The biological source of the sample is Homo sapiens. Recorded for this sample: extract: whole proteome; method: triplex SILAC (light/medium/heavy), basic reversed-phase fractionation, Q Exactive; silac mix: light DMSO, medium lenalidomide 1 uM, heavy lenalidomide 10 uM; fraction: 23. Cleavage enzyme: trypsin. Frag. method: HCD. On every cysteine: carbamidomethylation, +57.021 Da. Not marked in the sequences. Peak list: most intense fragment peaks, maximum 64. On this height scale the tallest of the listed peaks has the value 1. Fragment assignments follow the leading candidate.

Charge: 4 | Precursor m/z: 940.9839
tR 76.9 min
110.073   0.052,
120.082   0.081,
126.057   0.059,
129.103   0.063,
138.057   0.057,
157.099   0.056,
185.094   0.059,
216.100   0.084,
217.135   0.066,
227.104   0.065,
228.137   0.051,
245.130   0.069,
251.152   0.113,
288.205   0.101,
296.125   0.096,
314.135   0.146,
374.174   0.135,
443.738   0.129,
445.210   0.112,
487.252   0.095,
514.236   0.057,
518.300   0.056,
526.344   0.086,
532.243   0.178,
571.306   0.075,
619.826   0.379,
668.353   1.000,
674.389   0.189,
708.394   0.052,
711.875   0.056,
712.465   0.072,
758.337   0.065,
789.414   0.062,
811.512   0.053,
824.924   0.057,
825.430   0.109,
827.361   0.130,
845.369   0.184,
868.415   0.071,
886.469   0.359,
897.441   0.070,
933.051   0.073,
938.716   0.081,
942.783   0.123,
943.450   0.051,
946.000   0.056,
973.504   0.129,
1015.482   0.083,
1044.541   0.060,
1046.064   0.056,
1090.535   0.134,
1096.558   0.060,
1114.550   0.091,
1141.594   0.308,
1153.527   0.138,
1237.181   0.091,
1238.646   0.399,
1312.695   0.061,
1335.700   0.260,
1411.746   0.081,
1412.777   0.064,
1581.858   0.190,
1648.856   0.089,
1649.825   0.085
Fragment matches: 288.205 y2; 518.300 y4; 674.389 y6; 789.414 y7; 886.469 y8; 443.738 y8(2+); 973.504 y9; 487.252 y9(2+); 1044.541 y10; 1141.594 y11; 571.306 y11(2+); 1238.646 y12; 619.826 y12(2+); 1335.700 y13; 668.353 y13(2+); 711.875 y14(2+); 824.924 y16(2+); 1090.535 y21(2+); 526.344 b5; 811.512 b8; 1312.695 b12; 1411.746 b13; 1581.858 b15; 129.103 VG-CO internal; 157.099 VG internal; 185.094 SP internal; 217.135 PF-CO internal; 227.104 PE internal; 228.137 QV internal; 245.130 PF internal; 296.125 SPE-H2O internal; 314.135 SPE internal; 374.174 PFE internal; 445.210 PFEA internal; 532.243 PFEAS internal; 120.082 imm(F); 825.430 y16(2+) M+1
Leading candidate: AKQVVSVVQDEEVGLPFEASPESPPPASPDGVTEIR
Conf.: 99%
PTMs: none; Molecular formula: C165H262N42O58; Monoisotopic mass: 3759.8843 Da; Intensity explained: 72%